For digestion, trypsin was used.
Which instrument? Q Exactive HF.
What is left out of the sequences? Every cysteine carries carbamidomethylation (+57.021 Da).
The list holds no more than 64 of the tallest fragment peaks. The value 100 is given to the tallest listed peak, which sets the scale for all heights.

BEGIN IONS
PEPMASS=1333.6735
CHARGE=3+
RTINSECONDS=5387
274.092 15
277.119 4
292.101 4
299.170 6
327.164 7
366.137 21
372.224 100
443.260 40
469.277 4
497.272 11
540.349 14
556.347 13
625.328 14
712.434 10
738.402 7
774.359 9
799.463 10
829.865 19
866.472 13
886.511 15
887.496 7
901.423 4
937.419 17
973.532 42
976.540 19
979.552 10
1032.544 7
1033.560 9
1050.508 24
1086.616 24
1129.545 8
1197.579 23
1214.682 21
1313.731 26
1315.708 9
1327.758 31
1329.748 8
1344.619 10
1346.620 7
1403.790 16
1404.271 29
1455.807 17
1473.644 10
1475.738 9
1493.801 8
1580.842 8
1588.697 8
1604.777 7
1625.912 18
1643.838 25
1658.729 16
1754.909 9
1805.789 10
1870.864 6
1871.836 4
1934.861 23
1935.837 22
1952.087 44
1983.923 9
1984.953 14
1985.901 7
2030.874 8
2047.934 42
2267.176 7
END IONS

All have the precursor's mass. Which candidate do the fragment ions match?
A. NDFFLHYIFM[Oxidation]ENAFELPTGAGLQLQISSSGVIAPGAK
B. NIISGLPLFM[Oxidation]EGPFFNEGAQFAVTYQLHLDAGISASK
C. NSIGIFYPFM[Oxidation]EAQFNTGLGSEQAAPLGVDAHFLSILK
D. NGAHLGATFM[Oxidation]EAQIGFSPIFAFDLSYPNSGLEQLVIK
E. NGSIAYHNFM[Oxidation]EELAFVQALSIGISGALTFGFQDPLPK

Answer A: NDFFLHYIFM[Oxidation]ENAFELPTGAGLQLQISSSGVIAPGAK.

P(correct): 99%
Annotation:
mz,ion
372.224,y4
1952.087,y21
973.532,y11
2047.934,b16
443.260,y5
1327.758,y14
1050.508,b8
1086.616,y12
1934.861,b15
1197.579,b9
1214.682,y13
829.865,b13 2+
976.540,y21 2+
1625.912,y17
937.419,b7
1455.807,y15
1658.729,b13
886.511,y10
556.347,y6
497.272,internal-PTGAGL
1805.789,b14
799.463,y9
712.434,y8
1473.644,b11
1344.619,b10
774.359,b6
1983.923,b16-CH4SO
2030.874,b16-NH3
327.164,internal-PTGA
299.170,internal-GLQ
277.119,internal-FE